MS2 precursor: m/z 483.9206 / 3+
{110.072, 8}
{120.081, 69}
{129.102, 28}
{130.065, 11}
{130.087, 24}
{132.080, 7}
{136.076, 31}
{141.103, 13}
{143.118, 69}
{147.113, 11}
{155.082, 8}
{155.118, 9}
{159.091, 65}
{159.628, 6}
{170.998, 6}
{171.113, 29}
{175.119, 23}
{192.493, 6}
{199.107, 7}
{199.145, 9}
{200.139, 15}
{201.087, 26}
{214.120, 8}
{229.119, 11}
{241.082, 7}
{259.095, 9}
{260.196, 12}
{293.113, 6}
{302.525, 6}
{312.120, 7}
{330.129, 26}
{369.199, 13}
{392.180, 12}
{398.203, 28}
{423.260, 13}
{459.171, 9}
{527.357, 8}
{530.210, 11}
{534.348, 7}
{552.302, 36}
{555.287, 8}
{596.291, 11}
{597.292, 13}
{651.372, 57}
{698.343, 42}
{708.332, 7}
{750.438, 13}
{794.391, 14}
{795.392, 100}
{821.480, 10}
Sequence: AEEEAVAVVEYIK - high, 99%
Chemical formula: C65H104N14O23
Monoisotopic mass: 1448.7399 Da
Backbone bonds with an ion: 11 of 12
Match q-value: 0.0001
Protein match: Dihydrolipoyl dehydrogenase (BJF96_g10033, A0A2J8D0L6)
Assigned peaks:
147.113,y1
260.196,y2
423.260,y3
552.302,y4
651.372,y5
750.438,y6
821.480,y7
201.087,b2
330.129,b3
459.171,b4
530.210,b5
129.102,y1-H2O
130.087,y1-NH3
312.120,b3-H2O
392.180,internal VEY
136.076,Imm-Y

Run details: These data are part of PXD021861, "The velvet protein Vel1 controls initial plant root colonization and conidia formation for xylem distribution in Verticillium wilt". Taxonomy: Verticillium dahliae JR2. Experimental condition: strain: JR2; material: mycelium; medium: potato dextrose medium; time: 72 h growth; extract: GFP-Trap affinity pull-down. The protease here was trypsin. The measurements were made on Q Exactive HF. Fragment m/z values are singly charged equivalents where a charge could be assigned, and as recorded otherwise.